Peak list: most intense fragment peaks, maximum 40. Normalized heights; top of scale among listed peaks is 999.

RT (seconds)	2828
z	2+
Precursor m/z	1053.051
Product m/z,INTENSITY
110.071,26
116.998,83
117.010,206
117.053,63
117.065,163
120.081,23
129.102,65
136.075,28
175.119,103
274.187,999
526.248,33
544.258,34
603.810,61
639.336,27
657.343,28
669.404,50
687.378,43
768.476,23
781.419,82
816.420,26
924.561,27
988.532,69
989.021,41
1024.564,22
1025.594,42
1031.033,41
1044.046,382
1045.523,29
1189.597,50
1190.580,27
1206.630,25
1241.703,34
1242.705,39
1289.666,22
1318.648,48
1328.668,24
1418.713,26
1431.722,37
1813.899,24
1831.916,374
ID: EATLELLESFREQLGDVR (prob. 90%)
Cleavages seen: 8 of 17
Protein: Galactokinase (Amuc_0969, B2UQR6)
Position in protein: 249-266
Taxon: Akkermansia muciniphila
Residues whose order the peaks leave open: A2-E5, L7-E8, S9-R11, Q13-D16
What each peak is: {"y_1+": 175.119, "y_2+": 274.187, "y_6+": 687.378, "y_7+": 816.420, "y_10+": 1206.630, "y_10++": 603.810, "y_13++": 781.419, "y_17++": 988.532, "b_5+": 544.258, "b_6+": 657.343, "b_11+": 1289.666, "b_12+": 1418.713, "b_16+": 1831.916, "y_10-NH3+": 1189.597, "y_11-NH3+": 1318.648, "y_12-NH3+": 1431.722, "b_5-H2O+": 526.248, "b_6-H2O+": 639.336, "b_16-H2O+": 1813.899, "p-H2O++": 1044.046, "imm. F": 120.081}
Probably mixed in: FTATDLDVCITGVVPANVLR (2+, m/z 1052.56): y_6+ 669.404, y_7+ 768.476, y_9+ 924.561, y_12+ 1241.703

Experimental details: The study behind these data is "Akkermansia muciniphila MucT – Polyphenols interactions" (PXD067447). Sample organism: Akkermansia muciniphila ATCC BAA-835. Conditions of this sample: strain: MucT (ATCC BAA-835); material: cells; medium: basal medium; treatment: vehicle control; time: 21 h. Digested with trypsin. The instrument in this experiment was Orbitrap Exploris 480; ions were fragmented by HCD.